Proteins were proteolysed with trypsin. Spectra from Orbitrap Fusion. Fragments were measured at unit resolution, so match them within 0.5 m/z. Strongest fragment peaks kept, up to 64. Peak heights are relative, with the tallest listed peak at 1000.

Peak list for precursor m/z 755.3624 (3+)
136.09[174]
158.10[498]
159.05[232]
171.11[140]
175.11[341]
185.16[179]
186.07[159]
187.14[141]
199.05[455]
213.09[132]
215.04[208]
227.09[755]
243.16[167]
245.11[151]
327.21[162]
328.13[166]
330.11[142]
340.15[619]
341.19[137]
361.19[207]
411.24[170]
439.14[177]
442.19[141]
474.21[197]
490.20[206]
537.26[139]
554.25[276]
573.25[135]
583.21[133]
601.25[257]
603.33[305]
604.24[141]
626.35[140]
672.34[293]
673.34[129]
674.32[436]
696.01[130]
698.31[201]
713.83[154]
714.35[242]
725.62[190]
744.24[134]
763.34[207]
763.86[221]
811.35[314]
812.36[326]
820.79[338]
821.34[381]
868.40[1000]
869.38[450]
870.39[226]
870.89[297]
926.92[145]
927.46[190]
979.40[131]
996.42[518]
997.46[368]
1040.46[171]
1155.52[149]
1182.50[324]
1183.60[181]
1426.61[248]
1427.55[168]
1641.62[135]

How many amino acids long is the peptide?
A total of 19 residues.

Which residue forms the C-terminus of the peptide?
Arginine, i.e. R.

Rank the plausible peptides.
NAPELVDVDEWQGHAELWR - 99%

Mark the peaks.
158.10,a2
159.05,immonium W
175.11,y1
361.19,y2
474.21,y3
583.21,y9-NH3^2 or y9-H2O^2
603.33,y4
604.24,y4 iso1
674.32,y5
713.83,y11^2
763.34,y12^2
811.35,y6
820.79,y13^2
868.40,y7
869.38,y7 iso1
870.89,y14^2
926.92,y15^2
979.40,y8-NH3
996.42,y8
997.46,y8 iso1
1040.46,y17^2
1182.50,y9
1183.60,y9 iso1
1426.61,y11
1427.55,y11 iso1

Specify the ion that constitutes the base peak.
m/z: 868.40 | Ion: y7 | Description: the last 7 residues (GHAELWR), charge 1+

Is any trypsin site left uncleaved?
No missed cleavages.

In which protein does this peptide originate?
Uncharacterized protein (Tery_4957, Q10V53), residues 381 to 399.